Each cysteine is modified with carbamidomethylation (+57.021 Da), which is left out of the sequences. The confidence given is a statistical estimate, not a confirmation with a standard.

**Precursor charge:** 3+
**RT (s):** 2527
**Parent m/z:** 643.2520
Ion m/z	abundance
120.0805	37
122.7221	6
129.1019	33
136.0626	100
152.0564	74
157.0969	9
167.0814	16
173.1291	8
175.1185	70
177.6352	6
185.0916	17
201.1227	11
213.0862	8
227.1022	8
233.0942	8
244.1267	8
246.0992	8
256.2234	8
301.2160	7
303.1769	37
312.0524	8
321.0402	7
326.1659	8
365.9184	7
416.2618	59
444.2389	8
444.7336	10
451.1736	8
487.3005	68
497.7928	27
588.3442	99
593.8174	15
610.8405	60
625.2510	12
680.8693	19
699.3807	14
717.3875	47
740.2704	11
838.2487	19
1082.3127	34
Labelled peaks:
- 175.1185: y1 +R
- 303.1769: y2 +Q
- 416.2618: y3 +I
- 487.3005: y4 +A
- 588.3442: y5 +T
- 717.3875: y6 +E
- 326.1659: b3 +LPD
- 838.2487: b7
- 1082.3127: b9 +ED
- 699.3807: y6-H2O
- 625.2510: b6-H3PO4
- 740.2704: b7-H3PO4
- 185.0916: int PD-CO
- 213.0862: int PD
Proposed peptide: LPDS[Phospho]DDDEDEETAIQR, 99%
PTMs: phosphorylation on S4
Chemical formula: C73H115N20O39P
Monoisotopic mass: 1926.7368 Da
Explained intensity: 49%
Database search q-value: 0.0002
Protein: Abscission/NoCut checkpoint regulator (ZFYVE19, Q96K21)
Protein's organism: Homo sapiens
Observed mass: 1926.734 Da
Order taken from the database: L1-D3, S4-D7, E8-D9

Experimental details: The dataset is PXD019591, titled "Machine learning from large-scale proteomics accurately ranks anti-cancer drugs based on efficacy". The sample derives from Homo sapiens. Experimental condition: material: cancer cell line. The digest was prepared with trypsin. The instrument was Q Exactive Plus.